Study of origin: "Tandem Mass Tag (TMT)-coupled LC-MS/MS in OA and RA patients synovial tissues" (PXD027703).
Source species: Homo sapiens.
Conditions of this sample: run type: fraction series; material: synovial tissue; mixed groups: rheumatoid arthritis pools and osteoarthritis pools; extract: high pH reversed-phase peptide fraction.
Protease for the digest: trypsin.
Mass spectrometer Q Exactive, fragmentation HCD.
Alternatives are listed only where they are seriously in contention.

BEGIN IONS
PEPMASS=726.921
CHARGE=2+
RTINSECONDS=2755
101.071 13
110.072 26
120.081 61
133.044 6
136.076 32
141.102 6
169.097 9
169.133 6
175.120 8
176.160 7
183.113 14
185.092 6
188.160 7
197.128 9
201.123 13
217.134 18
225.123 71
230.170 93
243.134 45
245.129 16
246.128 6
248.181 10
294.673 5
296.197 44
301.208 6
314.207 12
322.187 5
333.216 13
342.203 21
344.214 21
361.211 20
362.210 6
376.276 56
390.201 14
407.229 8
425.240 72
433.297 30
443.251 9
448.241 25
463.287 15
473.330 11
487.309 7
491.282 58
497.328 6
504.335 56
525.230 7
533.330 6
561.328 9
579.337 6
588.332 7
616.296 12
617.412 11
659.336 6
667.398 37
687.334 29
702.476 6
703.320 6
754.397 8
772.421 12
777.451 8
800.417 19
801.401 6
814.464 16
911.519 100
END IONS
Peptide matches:
* (ac)-SLVTVPFYQK(tmt)	99%
Modifications: acetylation on the N-terminus and a TMT 6/10/11-plex tag on K10 | Chemical formula: C67[13C]4H110N13[15N]O18 | Calculated monoisotopic mass: 1451.8227 Da | Bond coverage: 8 of 9 | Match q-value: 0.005 | Neutral mass: 1451.827 Da
Fragment assignments: y_1 = 376.276; y_2 = 504.335; y_3 = 667.398; y_4 = 814.464; y_5 = 911.519; b_2 = 243.134; b_3 = 342.203; b_4 = 443.251; y_2-NH3 = 487.309; b_2-H2O = 225.123; b_4-H2O = 425.240; a_3 = 314.207; internal VP-CO = 169.133; internal VT-H2O = 183.113; internal VP = 197.128; internal VT = 201.123; internal PF-CO = 217.134; internal PF = 245.129; imm. Q = 101.071; imm. F = 120.081; imm. Y = 136.076; whole tag = 230.170